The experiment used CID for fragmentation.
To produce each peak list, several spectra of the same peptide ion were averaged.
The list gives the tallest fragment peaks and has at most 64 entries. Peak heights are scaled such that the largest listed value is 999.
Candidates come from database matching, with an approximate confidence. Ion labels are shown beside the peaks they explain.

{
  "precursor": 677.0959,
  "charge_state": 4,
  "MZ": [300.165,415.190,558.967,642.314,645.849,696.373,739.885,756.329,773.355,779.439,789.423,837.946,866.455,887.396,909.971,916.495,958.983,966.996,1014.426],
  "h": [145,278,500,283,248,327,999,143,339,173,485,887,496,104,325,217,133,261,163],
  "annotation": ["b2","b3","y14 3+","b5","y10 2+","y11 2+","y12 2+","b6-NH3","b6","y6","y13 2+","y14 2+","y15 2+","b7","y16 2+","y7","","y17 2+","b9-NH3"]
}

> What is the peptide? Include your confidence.
LWDLNMNSGPVSTFQVHEHLRPK (high, 99%)